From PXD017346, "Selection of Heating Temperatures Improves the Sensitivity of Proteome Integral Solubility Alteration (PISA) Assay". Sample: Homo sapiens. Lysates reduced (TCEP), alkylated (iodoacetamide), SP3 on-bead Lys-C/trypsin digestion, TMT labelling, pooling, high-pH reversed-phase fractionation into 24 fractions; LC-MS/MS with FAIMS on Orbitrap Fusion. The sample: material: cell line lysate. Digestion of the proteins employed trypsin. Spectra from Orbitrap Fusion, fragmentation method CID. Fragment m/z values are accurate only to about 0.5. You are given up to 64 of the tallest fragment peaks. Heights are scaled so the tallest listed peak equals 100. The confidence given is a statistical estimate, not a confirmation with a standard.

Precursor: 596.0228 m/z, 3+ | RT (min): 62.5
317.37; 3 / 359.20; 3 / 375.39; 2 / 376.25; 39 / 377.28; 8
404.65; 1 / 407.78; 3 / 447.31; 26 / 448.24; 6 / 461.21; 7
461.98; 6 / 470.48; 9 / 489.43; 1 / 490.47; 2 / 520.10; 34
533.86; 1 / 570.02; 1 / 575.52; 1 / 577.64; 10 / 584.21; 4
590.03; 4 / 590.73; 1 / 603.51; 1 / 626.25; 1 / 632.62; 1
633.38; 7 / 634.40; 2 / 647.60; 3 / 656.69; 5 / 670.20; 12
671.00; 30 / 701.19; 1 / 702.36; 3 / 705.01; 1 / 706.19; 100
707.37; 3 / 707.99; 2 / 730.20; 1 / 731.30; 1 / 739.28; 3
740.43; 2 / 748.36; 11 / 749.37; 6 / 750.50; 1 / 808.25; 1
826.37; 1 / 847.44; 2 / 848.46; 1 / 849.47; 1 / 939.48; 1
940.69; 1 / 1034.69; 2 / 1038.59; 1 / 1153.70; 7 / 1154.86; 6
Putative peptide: [TMT6plex]-EPGLLSLVDWAK[TMT6plex] (prob. 99%)
Mods: a TMT 6/10/11-plex tag on the N-terminus and a TMT 6/10/11-plex tag on K12
Formula: C78[13C]8H138N16[15N]2O22
Calculated monoisotopic mass: 1785.0442 Da
Matched intensity: 74%
Backbone bonds with an ion: 5 of 11
Residues the ladder does not order: E1-L7
Peak assignments: b11++ (706.19); y1+ (376.25); b8++ (520.10); y2+ (447.31); b10++ (670.20); y4+ (748.36); b9++ (577.64); b7++ (470.48); y1+ 13C (377.28); y3+ (633.38); b9+ (1153.70); y4+ 13C (749.37); y2+ 13C (448.24); b9+ 13C (1154.86); prec-H2O+++ (590.03); y3++ (317.37); y5+ (847.44); y3+ 13C (634.40); b8+ (1038.59); y5+ 13C (848.46)